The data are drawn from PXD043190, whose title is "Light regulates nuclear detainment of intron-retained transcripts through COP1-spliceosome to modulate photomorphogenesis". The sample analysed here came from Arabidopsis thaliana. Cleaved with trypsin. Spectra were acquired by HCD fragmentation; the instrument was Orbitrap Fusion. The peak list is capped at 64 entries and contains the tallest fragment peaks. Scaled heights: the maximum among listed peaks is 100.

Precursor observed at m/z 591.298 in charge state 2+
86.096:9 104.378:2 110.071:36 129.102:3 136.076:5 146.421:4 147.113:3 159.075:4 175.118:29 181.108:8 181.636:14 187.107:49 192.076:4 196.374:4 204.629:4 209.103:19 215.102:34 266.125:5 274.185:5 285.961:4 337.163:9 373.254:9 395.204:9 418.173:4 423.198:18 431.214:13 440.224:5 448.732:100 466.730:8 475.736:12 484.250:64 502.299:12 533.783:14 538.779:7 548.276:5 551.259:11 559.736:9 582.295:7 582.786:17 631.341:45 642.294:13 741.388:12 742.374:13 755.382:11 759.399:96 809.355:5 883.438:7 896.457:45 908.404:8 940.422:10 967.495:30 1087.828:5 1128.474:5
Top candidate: DVAHQEEVVR
Estimated probability: 0.99
Modified residues: none
Theoretical neutral mass: 1180.5836 Da
Matched intensity: 82%
Bonds covered: 9 of 9
Peak identities: 175.12 -> y1, 274.19 -> y2, 373.25 -> y3, 502.30 -> y4, 631.34 -> y5, 759.40 -> y6, 896.46 -> y7, 448.73 -> y7²⁺, 967.50 -> y8, 484.25 -> y8²⁺, 533.78 -> y9²⁺, 215.10 -> b2, 423.20 -> b4, 551.26 -> b5, 908.40 -> b8, 741.39 -> y6-H2O, 742.37 -> y6-NH3, 440.22 -> y7-NH3²⁺, 475.74 -> y8-NH3²⁺, 187.11 -> a2, 395.20 -> a4, 582.30 -> precursor-H2O²⁺, 582.79 -> precursor-NH3²⁺, 181.11 -> int. AH-CO, 209.10 -> int. AH, 266.13 -> int. HQ, 337.16 -> int. AHQ, 110.07 -> Imm-H